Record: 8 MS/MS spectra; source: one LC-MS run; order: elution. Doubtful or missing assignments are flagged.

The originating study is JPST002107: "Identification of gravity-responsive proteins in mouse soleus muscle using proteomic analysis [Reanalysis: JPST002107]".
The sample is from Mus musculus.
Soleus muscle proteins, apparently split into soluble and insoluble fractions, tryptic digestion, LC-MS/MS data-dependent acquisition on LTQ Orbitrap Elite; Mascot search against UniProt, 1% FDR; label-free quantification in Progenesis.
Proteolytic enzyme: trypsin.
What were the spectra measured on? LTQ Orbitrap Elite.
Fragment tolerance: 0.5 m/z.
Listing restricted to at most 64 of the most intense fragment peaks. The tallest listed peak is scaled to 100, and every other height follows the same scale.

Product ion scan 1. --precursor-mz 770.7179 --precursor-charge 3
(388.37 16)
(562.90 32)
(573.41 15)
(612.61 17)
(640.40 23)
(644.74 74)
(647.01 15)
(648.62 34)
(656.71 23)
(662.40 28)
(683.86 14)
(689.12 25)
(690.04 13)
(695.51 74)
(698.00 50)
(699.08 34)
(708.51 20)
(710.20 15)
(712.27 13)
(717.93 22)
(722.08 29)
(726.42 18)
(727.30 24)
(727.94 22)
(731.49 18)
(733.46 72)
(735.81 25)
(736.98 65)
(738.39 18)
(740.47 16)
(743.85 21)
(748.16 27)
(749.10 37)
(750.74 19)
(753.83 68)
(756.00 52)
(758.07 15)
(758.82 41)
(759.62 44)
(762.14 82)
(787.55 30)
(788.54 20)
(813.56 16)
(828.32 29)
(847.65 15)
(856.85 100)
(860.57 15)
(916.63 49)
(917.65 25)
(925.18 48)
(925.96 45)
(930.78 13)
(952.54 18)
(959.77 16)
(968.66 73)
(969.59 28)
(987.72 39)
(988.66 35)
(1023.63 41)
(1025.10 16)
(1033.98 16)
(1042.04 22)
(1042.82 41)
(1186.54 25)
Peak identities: y3 (388.37) | y9^2 (562.90) | y4 (573.41) | y10^2 (644.74) | b11^2 (662.40) | b12^2 (698.00) | y18^3 (733.46) | b7-NH3 (740.47) | y6 (787.55) | y6 iso1 (788.54) | y13^2 (828.32) | y14^2 (856.85) | b15-H2O^2 (860.57) | y7 (916.63) | y7 iso1 (917.65) | y15^2 (925.18) | y16^2 (968.66) | y8 (987.72) | b9 (1023.63) | y17^2 (1042.04) | b10 (1186.54)
First choice: LNFSHGTHEYHAETIK[+57.0215]NVR
Reliability: strong
Alternative assignments: none found
Chemical formula: C101H152N32O31
Precursor error: +0.8 ppm
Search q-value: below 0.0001
Taxon: Mus musculus

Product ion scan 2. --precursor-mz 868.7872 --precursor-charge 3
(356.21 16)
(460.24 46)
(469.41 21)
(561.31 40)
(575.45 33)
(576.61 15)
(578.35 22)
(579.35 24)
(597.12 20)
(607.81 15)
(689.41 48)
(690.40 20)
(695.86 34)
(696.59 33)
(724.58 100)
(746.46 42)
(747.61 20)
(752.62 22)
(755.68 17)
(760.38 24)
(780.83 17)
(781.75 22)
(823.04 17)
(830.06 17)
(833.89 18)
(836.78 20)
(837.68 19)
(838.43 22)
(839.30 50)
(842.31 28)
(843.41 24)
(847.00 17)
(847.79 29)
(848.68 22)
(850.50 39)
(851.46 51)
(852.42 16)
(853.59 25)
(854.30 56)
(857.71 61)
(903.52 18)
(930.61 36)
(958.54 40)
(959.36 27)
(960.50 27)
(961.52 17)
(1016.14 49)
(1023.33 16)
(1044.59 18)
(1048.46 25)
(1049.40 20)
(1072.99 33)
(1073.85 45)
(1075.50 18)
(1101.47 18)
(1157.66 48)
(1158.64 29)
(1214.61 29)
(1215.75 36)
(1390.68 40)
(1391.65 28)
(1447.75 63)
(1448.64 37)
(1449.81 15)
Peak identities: no assignments
First choice: not identified

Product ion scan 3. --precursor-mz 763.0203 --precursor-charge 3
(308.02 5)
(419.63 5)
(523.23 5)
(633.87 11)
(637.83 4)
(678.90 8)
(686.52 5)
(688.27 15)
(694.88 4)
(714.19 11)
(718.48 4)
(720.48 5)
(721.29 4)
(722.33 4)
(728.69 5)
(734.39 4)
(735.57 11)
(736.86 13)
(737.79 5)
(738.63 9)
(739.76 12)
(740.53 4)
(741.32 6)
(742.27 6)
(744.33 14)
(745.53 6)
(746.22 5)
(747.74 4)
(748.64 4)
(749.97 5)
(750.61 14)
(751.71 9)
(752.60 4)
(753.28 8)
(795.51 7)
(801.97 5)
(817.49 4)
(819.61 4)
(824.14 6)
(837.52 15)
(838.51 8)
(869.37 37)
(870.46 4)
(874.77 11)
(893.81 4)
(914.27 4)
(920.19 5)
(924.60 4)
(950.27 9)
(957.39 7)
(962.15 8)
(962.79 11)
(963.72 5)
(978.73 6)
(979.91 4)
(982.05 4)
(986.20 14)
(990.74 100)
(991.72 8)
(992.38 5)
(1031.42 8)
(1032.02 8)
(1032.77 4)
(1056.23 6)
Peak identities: b2 (308.02) | y11^2 (637.83) | y18^3 (714.19) | y7 (817.49) | y15^2 (869.37) | b16^2 (957.39) | y16^2 (962.15) | y17^2 (990.74)
First choice: FC[+57.0215]GWFDAELSEKGAEE[+57.0215]AKR
Reliability: very weak
Alternative assignments: FC[+57.0215]GWFDAELSEKGAE[+57.0215]EAKR - very weak; FC[+57.0215]GWFDAELSEKGAEEAK[+57.0215]R - very weak; FC[+57.0215]GWFDAELSE[+57.0215]KGAEEAKR - very weak
The fragments leave the site open.

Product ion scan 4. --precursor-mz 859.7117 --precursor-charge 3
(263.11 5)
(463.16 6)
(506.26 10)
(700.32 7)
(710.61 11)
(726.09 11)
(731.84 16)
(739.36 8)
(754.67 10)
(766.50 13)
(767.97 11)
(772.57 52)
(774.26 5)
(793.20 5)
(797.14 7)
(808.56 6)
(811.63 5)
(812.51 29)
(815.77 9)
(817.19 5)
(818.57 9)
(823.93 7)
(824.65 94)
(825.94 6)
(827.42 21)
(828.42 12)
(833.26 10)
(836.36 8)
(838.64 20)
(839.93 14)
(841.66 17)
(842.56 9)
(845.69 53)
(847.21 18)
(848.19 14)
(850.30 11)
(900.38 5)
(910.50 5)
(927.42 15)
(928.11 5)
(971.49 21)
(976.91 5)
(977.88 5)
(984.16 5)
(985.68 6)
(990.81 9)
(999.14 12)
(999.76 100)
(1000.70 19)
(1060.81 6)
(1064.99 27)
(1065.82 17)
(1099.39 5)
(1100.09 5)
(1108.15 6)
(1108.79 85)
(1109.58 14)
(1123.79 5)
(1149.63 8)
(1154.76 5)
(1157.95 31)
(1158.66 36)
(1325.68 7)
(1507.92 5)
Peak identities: b2 (263.11) | y19^3 or y6 (710.61) | y12^2 (726.09) | y13^2 (754.67) | y21^3 (772.57) | y15-H2O^2 (838.64) | y15^2 (847.21) | y16^2 or a9 (927.42) | y18^2 (999.76) | y19^2 (1064.99) | y20^2 (1108.79) | y21^2 (1157.95) | y13 (1507.92)
First choice: YVVSMGSC[+57.0215]AN[+0.9840]GGGYYHYSYSVVR
Reliability: strong
Alternative assignments: none found
Chemical formula: C114H161N29O36S2
Precursor error: +1.3 ppm
Taxon: Mus musculus

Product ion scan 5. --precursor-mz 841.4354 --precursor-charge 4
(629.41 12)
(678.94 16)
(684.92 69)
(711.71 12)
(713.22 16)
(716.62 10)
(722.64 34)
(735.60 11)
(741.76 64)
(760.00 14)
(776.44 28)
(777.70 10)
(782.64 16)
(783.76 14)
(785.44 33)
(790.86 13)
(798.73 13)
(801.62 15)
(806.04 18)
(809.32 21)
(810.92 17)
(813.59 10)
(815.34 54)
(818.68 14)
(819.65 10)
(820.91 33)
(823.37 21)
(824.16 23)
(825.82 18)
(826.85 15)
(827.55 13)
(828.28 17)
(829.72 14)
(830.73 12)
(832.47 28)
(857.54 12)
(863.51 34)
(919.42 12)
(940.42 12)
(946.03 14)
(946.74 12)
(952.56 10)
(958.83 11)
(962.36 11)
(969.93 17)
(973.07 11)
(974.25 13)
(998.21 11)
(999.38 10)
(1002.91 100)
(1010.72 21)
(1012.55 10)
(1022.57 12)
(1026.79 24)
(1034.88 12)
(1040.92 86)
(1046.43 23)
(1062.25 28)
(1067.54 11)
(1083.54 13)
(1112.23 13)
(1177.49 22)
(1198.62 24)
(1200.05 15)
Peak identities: y6 (629.41) | b18^3 (684.92) | b13^2 or b19^3 (722.64) | b20^3 (741.76) | y7 (776.44) | b7 (782.64) | y8 (863.51) | b27^3 (1002.91) | y9 (1010.72) | b18^2 (1026.79) | b28^3 (1040.92) | y11 (1198.62)
First choice: ARLEALKTPGTW[+31.9898]SHITEQIGMFSFTGLNPK
Reliability: moderate
Alternative assignments: none found

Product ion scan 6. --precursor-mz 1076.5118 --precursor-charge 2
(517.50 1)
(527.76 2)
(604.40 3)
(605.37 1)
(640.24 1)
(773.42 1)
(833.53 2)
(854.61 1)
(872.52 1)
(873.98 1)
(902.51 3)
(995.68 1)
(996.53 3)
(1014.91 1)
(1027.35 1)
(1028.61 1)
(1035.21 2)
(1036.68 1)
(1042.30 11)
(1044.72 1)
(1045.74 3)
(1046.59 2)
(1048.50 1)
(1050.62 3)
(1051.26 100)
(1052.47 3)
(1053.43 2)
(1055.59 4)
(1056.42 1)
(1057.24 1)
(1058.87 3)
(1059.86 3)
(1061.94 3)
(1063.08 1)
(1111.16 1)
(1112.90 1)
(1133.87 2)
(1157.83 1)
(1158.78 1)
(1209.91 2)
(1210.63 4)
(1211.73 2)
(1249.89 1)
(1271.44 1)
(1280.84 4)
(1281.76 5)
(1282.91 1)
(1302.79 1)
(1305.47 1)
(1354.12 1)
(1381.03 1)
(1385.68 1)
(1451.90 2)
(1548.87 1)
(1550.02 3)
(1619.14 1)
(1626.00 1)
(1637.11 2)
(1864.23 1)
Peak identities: y5 (604.40) | y5 iso1 (605.37) | b12 (1058.87) | y11 (1280.84)
First choice: [+43.0058]-GTGGVDTAAVADVYDISNIDR
Reliability: very weak
Alternative assignments: none found

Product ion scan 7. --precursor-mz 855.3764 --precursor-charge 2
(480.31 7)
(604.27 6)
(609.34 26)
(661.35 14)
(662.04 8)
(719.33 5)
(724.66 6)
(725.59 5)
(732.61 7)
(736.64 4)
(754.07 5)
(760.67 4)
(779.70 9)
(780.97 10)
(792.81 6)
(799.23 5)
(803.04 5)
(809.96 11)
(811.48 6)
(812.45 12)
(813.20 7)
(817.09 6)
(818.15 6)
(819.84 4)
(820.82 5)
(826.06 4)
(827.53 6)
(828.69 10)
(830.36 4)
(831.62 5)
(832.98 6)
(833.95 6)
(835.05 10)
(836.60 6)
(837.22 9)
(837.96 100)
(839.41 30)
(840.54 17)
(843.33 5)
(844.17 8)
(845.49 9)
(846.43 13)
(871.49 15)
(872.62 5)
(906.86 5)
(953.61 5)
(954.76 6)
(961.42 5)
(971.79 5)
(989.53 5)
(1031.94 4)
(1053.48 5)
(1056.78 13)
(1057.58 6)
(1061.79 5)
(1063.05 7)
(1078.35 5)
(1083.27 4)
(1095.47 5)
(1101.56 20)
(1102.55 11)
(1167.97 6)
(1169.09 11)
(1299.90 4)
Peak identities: no assignments
First choice: unassigned

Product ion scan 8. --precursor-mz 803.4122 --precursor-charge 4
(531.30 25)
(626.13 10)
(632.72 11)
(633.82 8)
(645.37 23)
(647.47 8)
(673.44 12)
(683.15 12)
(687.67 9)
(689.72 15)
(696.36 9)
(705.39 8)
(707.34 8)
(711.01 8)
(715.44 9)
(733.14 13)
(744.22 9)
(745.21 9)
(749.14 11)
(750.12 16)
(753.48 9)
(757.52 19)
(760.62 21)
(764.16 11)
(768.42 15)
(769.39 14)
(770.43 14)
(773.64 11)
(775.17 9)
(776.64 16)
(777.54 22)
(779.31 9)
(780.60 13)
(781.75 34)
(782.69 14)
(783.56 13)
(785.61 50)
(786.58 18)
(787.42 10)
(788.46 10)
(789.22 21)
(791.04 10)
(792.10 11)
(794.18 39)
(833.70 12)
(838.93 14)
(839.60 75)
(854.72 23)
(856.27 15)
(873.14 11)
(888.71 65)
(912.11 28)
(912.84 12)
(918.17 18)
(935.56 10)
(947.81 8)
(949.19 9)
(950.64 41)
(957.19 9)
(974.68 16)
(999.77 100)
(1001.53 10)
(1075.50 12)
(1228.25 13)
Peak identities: no assignments
First choice: unknown